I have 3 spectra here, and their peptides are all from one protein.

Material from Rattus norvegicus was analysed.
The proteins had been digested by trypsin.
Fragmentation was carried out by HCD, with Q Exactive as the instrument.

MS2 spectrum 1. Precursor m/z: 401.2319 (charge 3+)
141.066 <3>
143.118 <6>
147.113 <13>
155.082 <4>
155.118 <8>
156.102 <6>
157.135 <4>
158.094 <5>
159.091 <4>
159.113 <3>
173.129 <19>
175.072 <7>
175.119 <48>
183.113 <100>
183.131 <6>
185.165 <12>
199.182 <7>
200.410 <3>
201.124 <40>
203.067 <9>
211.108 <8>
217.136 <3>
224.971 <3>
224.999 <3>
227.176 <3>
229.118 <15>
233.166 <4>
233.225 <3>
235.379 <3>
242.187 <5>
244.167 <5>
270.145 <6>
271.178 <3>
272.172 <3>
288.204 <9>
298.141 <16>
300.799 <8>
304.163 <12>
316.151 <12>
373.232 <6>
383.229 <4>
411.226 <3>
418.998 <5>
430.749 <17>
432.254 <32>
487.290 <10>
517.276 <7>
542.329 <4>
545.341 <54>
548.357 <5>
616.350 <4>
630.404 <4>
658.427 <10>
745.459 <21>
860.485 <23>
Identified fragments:
| m/z | ion |
|---|---|
| 175.119 | y1 +R |
| 304.163 | y2 +E |
| 432.254 | y3 +K |
| 545.341 | y4 +I |
| 658.427 | y5 +I |
| 745.459 | y6 +S |
| 373.232 | y6++ |
| 860.485 | y7 +D |
| 430.749 | y7++ |
| 487.290 | y8++ +I |
| 229.118 | b2 +EV |
| 158.094 | y1-NH3 |
| 211.108 | b2-H2O |
| 201.124 | a2 |
| 175.072 | internal DS-CO |
| 199.182 | internal II-CO |
| 203.067 | internal DS |
| 227.176 | internal II |
| 242.187 | internal IK |
| 298.141 | internal IDS-H2O |
| 316.151 | internal IDS |
Leading candidate: EVIDSIIKER 99%

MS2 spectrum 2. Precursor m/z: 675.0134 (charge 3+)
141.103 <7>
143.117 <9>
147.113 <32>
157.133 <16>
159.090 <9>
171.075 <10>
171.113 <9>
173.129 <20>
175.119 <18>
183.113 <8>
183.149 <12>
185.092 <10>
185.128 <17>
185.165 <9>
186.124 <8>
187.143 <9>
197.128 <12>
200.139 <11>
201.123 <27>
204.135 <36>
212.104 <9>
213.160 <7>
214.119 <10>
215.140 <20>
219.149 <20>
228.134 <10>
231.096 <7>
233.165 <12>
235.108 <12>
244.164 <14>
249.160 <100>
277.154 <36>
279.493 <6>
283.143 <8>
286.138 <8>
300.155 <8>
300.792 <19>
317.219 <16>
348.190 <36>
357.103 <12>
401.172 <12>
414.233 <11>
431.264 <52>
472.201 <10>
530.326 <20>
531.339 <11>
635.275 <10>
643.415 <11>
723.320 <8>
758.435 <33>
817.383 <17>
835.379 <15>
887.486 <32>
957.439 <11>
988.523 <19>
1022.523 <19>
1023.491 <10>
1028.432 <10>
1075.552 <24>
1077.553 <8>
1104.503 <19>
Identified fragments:
| m/z | ion |
|---|---|
| 147.113 | y1 +K |
| 204.135 | y2 +G |
| 317.219 | y3 +L |
| 431.264 | y4 +N |
| 530.326 | y5 +V |
| 643.415 | y6 +L |
| 758.435 | y7 +D |
| 887.486 | y8 +E |
| 988.523 | y9 +T |
| 1075.552 | y10 +S |
| 277.154 | b2 +YI |
| 348.190 | b3 +A |
| 835.379 | b8 |
| 186.124 | y2-H2O |
| 414.233 | y4-NH3 |
| 817.383 | b8-H2O |
| 249.160 | a2 |
| 143.117 | internal LG-CO |
| 157.133 | internal IA-CO |
| 171.113 | internal LG |
| 173.129 | internal SL-CO |
| 183.113 | internal SL-H2O |
| 185.128 | internal IA |
| 185.165 | internal LV-CO |
| 200.139 | internal NL-CO |
| 201.123 | internal SL |
| 213.160 | internal LV |
| 214.119 | internal VN |
| 228.134 | internal NL |
| 231.096 | internal TE |
| 286.138 | internal LDG |
| 300.155 | internal ALD |
Leading candidate: YIALDGDSLSTEDLVNLGK 99%

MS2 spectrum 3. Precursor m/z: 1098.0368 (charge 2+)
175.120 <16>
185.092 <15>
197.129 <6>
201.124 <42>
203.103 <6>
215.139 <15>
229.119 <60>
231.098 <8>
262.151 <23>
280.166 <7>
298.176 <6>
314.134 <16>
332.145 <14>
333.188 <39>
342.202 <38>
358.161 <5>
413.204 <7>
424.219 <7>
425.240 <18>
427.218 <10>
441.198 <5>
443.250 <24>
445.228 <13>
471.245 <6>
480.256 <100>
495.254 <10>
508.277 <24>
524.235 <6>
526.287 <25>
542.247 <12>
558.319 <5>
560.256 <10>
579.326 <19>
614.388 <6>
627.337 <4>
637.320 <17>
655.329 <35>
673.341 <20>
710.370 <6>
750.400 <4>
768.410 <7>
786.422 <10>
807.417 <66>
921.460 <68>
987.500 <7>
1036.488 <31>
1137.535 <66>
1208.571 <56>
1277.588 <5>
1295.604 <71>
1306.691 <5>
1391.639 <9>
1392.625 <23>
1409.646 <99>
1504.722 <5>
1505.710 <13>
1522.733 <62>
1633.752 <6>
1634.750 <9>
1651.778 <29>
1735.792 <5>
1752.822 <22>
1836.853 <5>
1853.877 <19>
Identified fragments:
| m/z | ion |
|---|---|
| 175.120 | y1 +R |
| 262.151 | y2 +S |
| 333.188 | y3 +A |
| 480.256 | y4 +F |
| 579.326 | y5 +V |
| 710.370 | y6 +M |
| 807.417 | y7 +P |
| 921.460 | y8 +N |
| 1036.488 | y9 +D |
| 1137.535 | y10 +T |
| 1208.571 | y11 +A |
| 1295.604 | y12 +S |
| 1409.646 | y13 +N |
| 1522.733 | y14 +L |
| 1651.778 | y15 +E |
| 1752.822 | y16 +T |
| 1853.877 | y17 +T |
| 229.119 | b2 +DI |
| 342.202 | b3 +I |
| 443.250 | b4 +T |
| 673.341 | b6 +TE |
| 786.422 | b7 +L |
| 987.500 | b9 +NS |
| 1277.588 | y12-H2O |
| 1391.639 | y13-H2O |
| 1392.625 | y13-NH3 |
| 1504.722 | y14-H2O |
| 1505.710 | y14-NH3 |
| 1633.752 | y15-H2O |
| 1634.750 | y15-NH3 |
| 1735.792 | y16-NH3 |
| 1836.853 | y17-NH3 |
| 425.240 | b4-H2O |
| 526.287 | b5-H2O |
| 655.329 | b6-H2O |
| 768.410 | b7-H2O |
| 201.124 | a2 |
| 185.092 | internal TT-H2O |
| 197.129 | internal IT-H2O |
| 203.103 | internal TT |
| 215.139 | internal IT |
| 231.098 | internal TE |
| 314.134 | internal TTE-H2O |
| 332.145 | internal TTE |
| 445.228 | internal ITTE |
Leading candidate: DIITTELNSATDNPMVFASR 99%

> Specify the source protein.
Histidine ammonia-lyase (Hal, P21213).

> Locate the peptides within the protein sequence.
YIALDGDSLSTEDLVNLGK (113-131), EVIDSIIKER (151-160), DIITTELNSATDNPMVFASR (416-435).

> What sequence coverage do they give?
The sequence coverage is 49 of 657 residues, equal to 7%.